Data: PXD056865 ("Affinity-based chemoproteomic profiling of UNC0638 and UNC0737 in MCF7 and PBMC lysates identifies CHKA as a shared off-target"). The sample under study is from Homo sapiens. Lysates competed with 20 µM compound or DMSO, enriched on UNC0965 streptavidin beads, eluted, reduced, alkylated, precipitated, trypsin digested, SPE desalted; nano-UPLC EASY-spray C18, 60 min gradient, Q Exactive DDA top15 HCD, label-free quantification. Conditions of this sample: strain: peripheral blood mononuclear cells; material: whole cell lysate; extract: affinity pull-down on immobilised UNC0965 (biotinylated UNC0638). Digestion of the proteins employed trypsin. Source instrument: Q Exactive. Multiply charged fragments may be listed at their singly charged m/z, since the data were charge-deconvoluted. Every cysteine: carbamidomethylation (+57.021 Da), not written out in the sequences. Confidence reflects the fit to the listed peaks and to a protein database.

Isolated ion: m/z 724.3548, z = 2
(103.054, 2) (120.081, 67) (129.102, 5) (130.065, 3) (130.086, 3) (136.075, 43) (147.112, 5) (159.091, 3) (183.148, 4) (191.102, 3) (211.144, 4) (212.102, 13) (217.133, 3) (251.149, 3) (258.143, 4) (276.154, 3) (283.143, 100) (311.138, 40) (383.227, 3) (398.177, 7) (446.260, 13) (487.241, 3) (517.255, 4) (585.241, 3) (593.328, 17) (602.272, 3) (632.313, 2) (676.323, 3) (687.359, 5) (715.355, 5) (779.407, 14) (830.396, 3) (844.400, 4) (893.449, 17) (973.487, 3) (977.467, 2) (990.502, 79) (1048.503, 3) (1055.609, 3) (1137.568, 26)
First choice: FYFPNWFGLEK (high, 99%)
Molecular formula: C75H94N14O16; Monoisotopic mass: 1446.6972 Da; Share of listed intensity explained: 87%; Backbone bonds with an ion: 8 of 10; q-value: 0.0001; Source protein: Tyrosine-protein kinase JAK3 (JAK3, P52333)
Fragment annotation:
(103.054, 2)[?] (120.081, 67)[immonium F] (129.102, 5)[y1-H2O] (130.065, 3)[?] (130.086, 3)[y1-NH3] (136.075, 43)[immonium Y] (147.112, 5)[y1] (159.091, 3)[immonium W] (183.148, 4)[?] (191.102, 3)[?] (211.144, 4)[?] (212.102, 13)[internal-PN] (217.133, 3)[?] (251.149, 3)[?] (258.143, 4)[y2-H2O] (276.154, 3)[y2] (283.143, 100)[a2] (311.138, 40)[b2] (383.227, 3)[?] (398.177, 7)[?] (446.260, 13)[y4] (487.241, 3)[y8-NH3(2+)] (517.255, 4)[?] (585.241, 3)[?] (593.328, 17)[y5] (602.272, 3)[internal-PNWFG] (632.313, 2)[?] (676.323, 3)[?] (687.359, 5)[?] (715.355, 5)[precursor-H2O(2+)] (779.407, 14)[y6] (830.396, 3)[?] (844.400, 4)[?] (893.449, 17)[y7] (973.487, 3)[?] (977.467, 2)[?] (990.502, 79)[y8] (1048.503, 3)[?] (1055.609, 3)[?] (1137.568, 26)[y9]